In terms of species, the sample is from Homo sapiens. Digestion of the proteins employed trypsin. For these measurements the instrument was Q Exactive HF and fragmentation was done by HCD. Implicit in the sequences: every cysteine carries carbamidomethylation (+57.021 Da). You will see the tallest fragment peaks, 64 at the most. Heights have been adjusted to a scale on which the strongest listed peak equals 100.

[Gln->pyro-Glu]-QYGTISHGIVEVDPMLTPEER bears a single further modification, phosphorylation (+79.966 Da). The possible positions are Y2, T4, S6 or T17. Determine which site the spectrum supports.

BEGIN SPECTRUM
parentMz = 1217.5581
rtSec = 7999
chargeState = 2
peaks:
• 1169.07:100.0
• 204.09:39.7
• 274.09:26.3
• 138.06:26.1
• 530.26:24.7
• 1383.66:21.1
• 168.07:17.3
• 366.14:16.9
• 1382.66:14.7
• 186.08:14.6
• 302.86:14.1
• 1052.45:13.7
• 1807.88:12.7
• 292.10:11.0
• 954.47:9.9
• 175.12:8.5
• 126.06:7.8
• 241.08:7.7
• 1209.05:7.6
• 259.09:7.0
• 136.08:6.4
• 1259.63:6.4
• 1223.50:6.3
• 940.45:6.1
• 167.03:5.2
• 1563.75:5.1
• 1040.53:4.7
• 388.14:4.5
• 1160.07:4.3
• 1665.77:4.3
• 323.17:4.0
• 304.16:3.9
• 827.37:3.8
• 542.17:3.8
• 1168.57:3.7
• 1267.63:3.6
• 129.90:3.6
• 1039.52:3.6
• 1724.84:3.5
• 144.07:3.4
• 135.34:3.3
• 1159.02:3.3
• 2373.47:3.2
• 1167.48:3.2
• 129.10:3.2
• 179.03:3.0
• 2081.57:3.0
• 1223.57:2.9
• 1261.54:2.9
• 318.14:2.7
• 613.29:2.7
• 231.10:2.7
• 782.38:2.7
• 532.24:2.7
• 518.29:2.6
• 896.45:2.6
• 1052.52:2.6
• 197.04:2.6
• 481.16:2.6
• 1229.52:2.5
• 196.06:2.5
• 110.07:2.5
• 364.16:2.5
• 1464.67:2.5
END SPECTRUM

Assigned site T17: [Gln->pyro-Glu]-QYGTISHGIVEVDPMLT[Phospho]PEER. Evidence: b_9 at 940.45, y_8 at 1052.45 and b_13 at 1382.66. Fits T17. Does not fit S6. b_9 at 940.45, y_8 at 1052.45 and b_13 at 1382.66: consistent with T17, not with T4. The assignment to T17 agrees with b_9 at 940.45, y_8 at 1052.45 and b_13 at 1382.66, while the assignment to Y2 does not.

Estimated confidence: confident
Peak identities: 530.26 [y_4], 1383.66 [b_13 13C], 1382.66 [b_13], 1052.45 [y_8], 954.47 [y_8-H3PO4], 175.12 [y_1], 1209.05 [precursor-NH3²⁺], 136.08 [immonium Y], 940.45 [b_9], 1040.53 [b_10 13C], 304.16 [y_2], 827.37 [b_8], 1168.57 [b_11], 1267.63 [b_12], 1039.52 [b_10], 1167.48 [y_9], 613.29 [y_5-H3PO4], 110.07 [immonium H]